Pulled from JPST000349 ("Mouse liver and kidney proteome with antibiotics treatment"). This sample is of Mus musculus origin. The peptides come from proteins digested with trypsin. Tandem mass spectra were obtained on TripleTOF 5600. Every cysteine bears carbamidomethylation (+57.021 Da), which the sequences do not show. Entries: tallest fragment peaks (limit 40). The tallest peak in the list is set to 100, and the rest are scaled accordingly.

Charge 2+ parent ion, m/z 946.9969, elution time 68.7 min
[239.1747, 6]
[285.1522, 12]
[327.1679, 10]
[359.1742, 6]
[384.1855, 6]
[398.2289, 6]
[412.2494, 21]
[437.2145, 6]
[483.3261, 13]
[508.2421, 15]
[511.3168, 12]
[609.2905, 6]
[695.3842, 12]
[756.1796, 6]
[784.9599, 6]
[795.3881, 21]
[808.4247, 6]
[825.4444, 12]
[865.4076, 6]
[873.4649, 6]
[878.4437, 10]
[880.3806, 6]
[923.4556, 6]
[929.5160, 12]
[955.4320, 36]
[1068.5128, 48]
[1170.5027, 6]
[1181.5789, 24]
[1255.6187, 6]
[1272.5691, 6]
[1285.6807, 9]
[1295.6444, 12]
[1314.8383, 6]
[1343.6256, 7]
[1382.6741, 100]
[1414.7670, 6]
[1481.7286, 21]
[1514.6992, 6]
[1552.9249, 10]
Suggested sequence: LINAVSNIICSVTFGER (very high, 99%)
Mods: only the fixed ones
Formula: C82H137N23O26S
Backbone bonds with an ion: 9 of 16
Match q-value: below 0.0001
Source protein: Cytochrome P450 2J5 (Cyp2j5, O54749)
Location: 184-200
Protein's organism: Mus musculus
Precursor neutral mass: 1891.979 Da
Assignments:
* 285.1522 = internal-NAV
* 412.2494 = b4
* 483.3261 = a5
* 508.2421 = y4
* 511.3168 = b5
* 609.2905 = y5
* 795.3881 = y7
* 955.4320 = y8
* 1068.5128 = y9
* 1181.5789 = y10
* 1295.6444 = y11
* 1382.6741 = y12
* 1481.7286 = y13